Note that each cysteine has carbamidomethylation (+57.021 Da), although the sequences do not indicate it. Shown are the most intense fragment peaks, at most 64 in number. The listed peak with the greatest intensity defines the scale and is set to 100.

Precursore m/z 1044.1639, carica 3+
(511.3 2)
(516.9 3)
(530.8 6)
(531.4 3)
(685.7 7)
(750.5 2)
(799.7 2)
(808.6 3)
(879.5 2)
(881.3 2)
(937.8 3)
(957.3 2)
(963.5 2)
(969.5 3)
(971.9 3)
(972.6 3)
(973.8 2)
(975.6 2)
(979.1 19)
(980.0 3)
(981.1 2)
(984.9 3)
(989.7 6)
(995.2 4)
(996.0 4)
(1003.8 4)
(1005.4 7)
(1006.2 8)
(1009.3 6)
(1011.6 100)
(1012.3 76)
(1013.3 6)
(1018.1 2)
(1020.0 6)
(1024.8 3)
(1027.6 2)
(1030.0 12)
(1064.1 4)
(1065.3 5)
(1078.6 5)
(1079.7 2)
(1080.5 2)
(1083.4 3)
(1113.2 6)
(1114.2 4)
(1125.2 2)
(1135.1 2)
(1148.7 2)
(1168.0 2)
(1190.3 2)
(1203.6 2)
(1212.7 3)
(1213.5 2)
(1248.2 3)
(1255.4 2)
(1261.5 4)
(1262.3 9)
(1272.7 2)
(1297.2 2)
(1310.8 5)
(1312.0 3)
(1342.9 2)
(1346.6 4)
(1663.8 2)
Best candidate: RGPARPSLPGAPPDEVYLS(ph)DS(ph)PAEPAPVK
Conf.: 85%
Competing matches: RGPARPSLPGAPPDEVY(ph)LSDS(ph)PAEPAPVK (5%)
The doubt is over which residue is modified.
Calculated mass: 3129.4573 Da
From protein: Synaptopodin 2-like protein (Synpo2l, Q8BWB1)
Protein's organism: Mus musculus
Neutral mass: 3129.470 Da
Identified fragments under the best match: 1011.6: precursor-98^3+, 1030.0: b20-98^2+, 530.8: b11^2+, 989.7: b10, 1113.2: b21-98^2+, 1078.6: b20^2+, 1261.5: b24-98^2+, 1248.2: y24-98^2+, 937.8: b18^2+, 971.9: b19-98^2+, 1297.2: y24^2+, 511.3: y5, 1272.7: y12-98, 1663.8: y15-98

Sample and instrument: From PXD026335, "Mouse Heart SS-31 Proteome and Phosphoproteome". organism=Mus musculus. Sample details: material: heart; extract: phosphopeptide enrichment (Fe-IMAC); method: LTQ Orbitrap Velos, CID ion trap MS/MS. The sample was digested using trypsin. Peptides were fragmented with CID. Expect fragment mass errors of up to 0.5 m/z.